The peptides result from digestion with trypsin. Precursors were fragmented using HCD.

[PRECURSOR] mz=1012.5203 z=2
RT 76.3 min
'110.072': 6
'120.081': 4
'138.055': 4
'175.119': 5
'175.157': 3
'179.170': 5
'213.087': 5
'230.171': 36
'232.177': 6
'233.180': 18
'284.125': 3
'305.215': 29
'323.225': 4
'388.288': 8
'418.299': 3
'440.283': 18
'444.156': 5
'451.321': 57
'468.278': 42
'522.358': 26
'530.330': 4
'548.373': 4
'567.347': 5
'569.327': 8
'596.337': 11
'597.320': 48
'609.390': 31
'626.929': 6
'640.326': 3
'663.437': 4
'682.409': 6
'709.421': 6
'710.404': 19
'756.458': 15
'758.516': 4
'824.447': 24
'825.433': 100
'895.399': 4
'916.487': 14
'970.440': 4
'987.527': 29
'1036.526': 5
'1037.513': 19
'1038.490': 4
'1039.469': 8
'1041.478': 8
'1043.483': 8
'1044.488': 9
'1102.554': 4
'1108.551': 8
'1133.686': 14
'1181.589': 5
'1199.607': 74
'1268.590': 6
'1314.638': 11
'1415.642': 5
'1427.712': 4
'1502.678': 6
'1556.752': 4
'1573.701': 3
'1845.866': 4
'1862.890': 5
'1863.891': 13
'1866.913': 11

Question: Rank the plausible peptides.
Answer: {"(+304.21)-YQ(+0.98)IDPDAC(+57.02)FSAK(+304.21)": "firm"}

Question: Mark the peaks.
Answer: 451.32 = y1, 522.36 = y2, 609.39 = y3, 756.46 = y4, 916.49 = y5, 987.53 = y6, 1102.55 = y7, 1199.61 = y8, 1314.64 = y9, 1427.71 = y10, 1556.75 = y11, 468.28 = b1, 597.32 = b2, 710.40 = b3, 825.43 = b4, 1037.51 = b6, 1108.55 = b7, 1268.59 = b8, 1415.64 = b9, 1502.68 = b10, 1181.59 = y8-H2O, 440.28 = a1, 569.33 = a2, 682.41 = a3, 213.09 = int(DP), 284.13 = int(PDA), 444.16 = int(PDAC(+57.02)), 120.08 = F immonium, 305.22 = whole tag

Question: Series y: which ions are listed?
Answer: y1, y2, y3, y4, y5, y6, y7, y8, y9, y10 and y11.

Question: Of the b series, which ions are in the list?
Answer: b1, b2, b3, b4, b6, b7, b8, b9 and b10.

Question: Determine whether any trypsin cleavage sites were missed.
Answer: None present.

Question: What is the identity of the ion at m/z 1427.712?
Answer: Peak at m/z 1427.712, assigned y10: the last 10 residues (IDPDACFSAK), charge 1+.